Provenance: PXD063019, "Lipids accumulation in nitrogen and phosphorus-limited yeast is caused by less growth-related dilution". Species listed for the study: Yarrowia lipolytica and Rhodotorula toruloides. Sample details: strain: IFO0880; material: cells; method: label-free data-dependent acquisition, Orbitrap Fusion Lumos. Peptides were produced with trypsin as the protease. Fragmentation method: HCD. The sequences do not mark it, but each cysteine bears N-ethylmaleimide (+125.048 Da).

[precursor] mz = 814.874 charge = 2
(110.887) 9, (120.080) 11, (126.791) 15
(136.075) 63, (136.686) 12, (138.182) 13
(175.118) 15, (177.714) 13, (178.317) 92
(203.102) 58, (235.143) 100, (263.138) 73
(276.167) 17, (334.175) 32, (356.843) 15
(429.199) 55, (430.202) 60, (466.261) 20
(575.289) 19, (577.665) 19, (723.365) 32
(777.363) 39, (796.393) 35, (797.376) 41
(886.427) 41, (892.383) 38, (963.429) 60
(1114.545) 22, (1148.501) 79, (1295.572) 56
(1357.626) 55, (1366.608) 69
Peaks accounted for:
m/z 777.363: y7
m/z 892.383: y8
m/z 963.429: y9
m/z 1148.501: y11
m/z 1295.572: y12
m/z 1366.608: y13
m/z 263.138: b2
m/z 334.175: b3
m/z 235.143: a2
m/z 120.080: imm(F)
m/z 136.075: imm(Y)
Top candidate: YVAFGQADLGDDETK
P(correct): 90%
PTMs: none | Calculated monoisotopic mass: 1627.7366 Da | Intensity explained: 49% | Cleavages seen: 6 of 14 | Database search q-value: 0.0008 | Neutral mass: 1627.733 Da
Further peaks fit a co-eluting peptide: ASIGGEDLYGQVEYK, charge 2, m/z 814.89; its peaks: y6 723.365, y7 886.427, y9 1114.545, y12 1357.626